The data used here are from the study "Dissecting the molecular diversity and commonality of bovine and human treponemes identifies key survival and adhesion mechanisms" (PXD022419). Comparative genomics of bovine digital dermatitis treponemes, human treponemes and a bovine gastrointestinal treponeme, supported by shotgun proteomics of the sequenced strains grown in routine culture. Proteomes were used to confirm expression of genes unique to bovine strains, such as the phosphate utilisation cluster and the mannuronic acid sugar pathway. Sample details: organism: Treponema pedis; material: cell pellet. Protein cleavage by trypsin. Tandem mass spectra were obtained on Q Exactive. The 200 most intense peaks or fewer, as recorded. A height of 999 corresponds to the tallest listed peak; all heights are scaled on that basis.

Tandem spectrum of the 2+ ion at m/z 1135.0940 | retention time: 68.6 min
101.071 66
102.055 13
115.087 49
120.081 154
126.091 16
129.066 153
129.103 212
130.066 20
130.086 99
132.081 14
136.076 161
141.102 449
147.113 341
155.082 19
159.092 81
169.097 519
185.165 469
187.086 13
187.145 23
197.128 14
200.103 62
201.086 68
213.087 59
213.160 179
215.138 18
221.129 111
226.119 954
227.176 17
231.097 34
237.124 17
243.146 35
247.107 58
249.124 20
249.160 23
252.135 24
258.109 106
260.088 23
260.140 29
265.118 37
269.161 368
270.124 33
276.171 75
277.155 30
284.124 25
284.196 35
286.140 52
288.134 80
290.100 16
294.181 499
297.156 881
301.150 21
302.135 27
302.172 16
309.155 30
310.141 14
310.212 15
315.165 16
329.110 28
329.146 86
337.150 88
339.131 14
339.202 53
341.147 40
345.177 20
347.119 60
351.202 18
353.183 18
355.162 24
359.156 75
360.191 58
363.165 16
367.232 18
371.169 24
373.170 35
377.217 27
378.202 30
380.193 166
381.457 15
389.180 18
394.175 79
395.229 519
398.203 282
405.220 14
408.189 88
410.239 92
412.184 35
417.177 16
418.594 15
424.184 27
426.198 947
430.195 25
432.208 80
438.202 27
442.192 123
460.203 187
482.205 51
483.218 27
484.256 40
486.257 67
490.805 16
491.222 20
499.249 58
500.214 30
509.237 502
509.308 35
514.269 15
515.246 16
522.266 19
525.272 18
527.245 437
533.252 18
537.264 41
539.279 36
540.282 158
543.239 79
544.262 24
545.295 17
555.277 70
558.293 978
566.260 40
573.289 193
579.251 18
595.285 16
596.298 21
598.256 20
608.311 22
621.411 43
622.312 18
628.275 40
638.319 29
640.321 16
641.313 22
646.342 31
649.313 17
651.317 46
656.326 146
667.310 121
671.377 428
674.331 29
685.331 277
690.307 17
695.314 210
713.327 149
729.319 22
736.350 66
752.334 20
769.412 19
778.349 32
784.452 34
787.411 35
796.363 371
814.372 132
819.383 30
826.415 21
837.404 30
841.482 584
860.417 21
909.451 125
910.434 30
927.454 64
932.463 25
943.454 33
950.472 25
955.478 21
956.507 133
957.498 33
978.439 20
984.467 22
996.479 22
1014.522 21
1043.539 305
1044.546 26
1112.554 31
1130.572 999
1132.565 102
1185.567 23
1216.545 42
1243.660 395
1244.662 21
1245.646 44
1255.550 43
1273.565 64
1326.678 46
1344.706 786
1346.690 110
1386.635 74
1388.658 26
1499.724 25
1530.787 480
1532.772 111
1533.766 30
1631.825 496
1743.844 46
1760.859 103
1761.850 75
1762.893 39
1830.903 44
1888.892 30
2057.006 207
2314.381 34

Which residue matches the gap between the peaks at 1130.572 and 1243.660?
Observed difference: 113.088. Matching residue: leucine or isoleucine (L/I). Residue mass: 113.084.

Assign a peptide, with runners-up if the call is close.
LVPAGAETWTISSDGLIYTFK
Certainty: 99%
Lower-ranked matches: none close

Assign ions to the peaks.
y1: 147.113
y2: 294.181
y3: 395.229
y4: 558.293
y5: 671.377
y7: 841.482
y8: 956.507
y9: 1043.539
y10: 1130.572
y11: 1243.660
y12: 1344.706
y13: 1530.787
y14: 1631.825
y19: 2057.006
b2: 213.160
b3: 310.212
b6: 509.308
y1-H2O: 129.103
y1-NH3: 130.086
y2-H2O: 276.171
y2-NH3: 277.155
y3-H2O: 377.217
y3-NH3: 378.202
y4-H2O: 540.282
y10-H2O: 1112.554
y15-NH3: 1743.844
a2: 185.165
AG-CO internal: 101.071
AG internal: 129.066
PA-CO internal: 141.102
PA internal: 169.097
TI-CO internal: 187.145
VP internal: 197.128
AGA internal: 200.103
AE internal: 201.086
ET-H2O internal: 213.087
TI internal: 215.138
TF-CO internal: 221.129
PAG internal: 226.119
LI internal: 227.176
ET internal: 231.097
YT-CO internal: 237.124
YT-H2O internal: 247.107
TF internal: 249.124
GAE internal: 258.109
SDG internal: 260.088
TW-CO internal: 260.140
YT internal: 265.118
TW-H2O internal: 270.124
AET-H2O internal: 284.124
GLI internal: 284.196
DGL internal: 286.140
TW internal: 288.134
SSD internal: 290.100
PAGA internal: 297.156
AET internal: 302.135
TIS internal: 302.172
AGAE internal: 329.146
SSDG internal: 347.119
GAET internal: 359.156
TWT-H2O internal: 371.169
SDGL internal: 373.170
TWT internal: 389.180
YTF-H2O internal: 394.175
YTF internal: 412.184
ETW internal: 417.177
PAGAE internal: 426.198
IYTF internal: 525.272
PAGAET internal: 527.245
imm(E): 102.055
imm(F): 120.081
imm(Y): 136.076
imm(W): 159.092
y9 13C: 1044.546
y11 13C: 1244.662

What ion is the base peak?
The peak at m/z 1130.572 is y10: the last 10 residues (SSDGLIYTFK), charge 1+.